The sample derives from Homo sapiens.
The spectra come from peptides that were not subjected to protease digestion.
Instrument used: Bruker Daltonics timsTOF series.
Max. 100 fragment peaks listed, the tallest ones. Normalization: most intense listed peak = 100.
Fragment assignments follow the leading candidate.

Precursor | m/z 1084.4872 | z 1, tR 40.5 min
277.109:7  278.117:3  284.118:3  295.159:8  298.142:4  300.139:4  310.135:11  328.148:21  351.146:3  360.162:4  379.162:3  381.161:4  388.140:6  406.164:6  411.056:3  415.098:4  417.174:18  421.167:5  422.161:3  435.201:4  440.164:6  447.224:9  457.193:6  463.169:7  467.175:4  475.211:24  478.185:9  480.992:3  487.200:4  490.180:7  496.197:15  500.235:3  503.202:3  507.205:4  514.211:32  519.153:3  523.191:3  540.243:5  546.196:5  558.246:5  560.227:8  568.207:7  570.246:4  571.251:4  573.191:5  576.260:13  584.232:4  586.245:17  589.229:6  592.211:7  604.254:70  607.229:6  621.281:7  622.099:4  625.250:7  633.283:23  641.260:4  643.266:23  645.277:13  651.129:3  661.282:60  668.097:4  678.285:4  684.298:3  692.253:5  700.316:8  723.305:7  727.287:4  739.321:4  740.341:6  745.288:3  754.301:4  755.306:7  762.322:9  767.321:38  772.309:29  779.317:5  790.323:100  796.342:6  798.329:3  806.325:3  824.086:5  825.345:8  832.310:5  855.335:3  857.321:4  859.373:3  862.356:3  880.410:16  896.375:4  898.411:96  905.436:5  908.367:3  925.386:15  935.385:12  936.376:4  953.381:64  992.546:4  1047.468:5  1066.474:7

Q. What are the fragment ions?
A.
790.323 b7
898.411 y7
604.254 int. PTEFE
953.381 b8
661.282 b6
767.321 int. PTEFEY
514.211 b5
772.309 b7-H2O
475.211 int. PTEF
633.283 a6
643.266 b6-H2O
328.148 int. EPT
880.410 y7-H2O
496.197 b5-H2O
925.386 a8
935.385 b8-H2O
310.135 int. EPT-H2O
762.322 a7
700.316 y5
295.159 y2
1066.474 precursor-H2O
406.164 int. EFE
457.193 int. EPTE
507.205 int. TEFE
936.376 b8-H2O 13C
284.118 b3

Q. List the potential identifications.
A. GEPTEFEYL (90%)

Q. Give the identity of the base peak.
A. That peak, m/z 790.323, is b7: the first 7 residues (GEPTEFE), charge 1+.